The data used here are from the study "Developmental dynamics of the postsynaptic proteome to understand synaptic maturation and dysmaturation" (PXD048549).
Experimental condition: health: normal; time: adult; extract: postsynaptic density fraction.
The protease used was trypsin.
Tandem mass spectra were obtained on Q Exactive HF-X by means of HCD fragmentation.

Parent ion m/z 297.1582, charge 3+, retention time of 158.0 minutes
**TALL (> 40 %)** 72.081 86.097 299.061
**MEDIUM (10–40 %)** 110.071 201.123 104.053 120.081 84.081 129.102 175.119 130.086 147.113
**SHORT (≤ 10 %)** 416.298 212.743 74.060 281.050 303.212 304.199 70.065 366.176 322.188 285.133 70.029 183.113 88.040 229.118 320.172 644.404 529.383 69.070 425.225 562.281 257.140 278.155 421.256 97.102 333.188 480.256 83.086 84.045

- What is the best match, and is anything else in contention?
    VDLHFMK (prob. 90%)

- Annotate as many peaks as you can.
  72.08: imm V; 74.06: y1 2+; 84.08: imm K-NH3; 86.10: imm L/I; 88.04: imm D; 104.05: imm M; 110.07: imm H; 120.08: imm F; 129.10: y1-H2O; 130.09: y1-NH3; 147.11: y1; 201.12: DL-CO internal; 229.12: DL internal; 278.16: y2; 366.18: DLH internal; 425.23: y3; 562.28: y4

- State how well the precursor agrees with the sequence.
  The calculated m/z comes out at 297.1582, for an error of 0.0 ppm.